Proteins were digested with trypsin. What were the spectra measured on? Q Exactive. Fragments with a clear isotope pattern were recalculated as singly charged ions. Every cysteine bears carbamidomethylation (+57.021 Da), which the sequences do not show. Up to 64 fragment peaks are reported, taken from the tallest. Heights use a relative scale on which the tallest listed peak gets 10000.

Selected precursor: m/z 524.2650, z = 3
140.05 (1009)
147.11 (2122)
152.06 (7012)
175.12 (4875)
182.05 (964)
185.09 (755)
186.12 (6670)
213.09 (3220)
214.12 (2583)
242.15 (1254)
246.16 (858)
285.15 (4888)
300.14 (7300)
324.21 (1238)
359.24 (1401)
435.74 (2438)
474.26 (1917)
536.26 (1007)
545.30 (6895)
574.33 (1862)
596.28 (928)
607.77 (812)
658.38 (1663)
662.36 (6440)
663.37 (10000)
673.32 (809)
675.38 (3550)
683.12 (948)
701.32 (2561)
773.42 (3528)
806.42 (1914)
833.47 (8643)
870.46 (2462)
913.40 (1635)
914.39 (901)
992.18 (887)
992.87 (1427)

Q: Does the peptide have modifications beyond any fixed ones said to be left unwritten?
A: None to report.

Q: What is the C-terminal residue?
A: Arginine, i.e. R.

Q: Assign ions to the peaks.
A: y1 +R at 175.12, y2 +A at 246.16, y3 +L at 359.24, y4 +D at 474.26, y5 +A at 545.30, y6 +L at 658.38, y7 +D at 773.42, y8 +P at 870.46, y8++ at 435.74, b7 at 701.32, b9 +PD at 913.40, b6-H2O at 596.28, a7 at 673.32

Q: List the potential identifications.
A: SRPDASSPDLADLAR
Reliability: almost certain, 99%

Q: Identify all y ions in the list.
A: y1, y2, y3, y4, y5, y6, y7 and y8.

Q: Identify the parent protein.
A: Tudor domain-containing protein (rsd-6, Q19491), residues 281 to 295.

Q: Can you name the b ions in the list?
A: b7 and b9.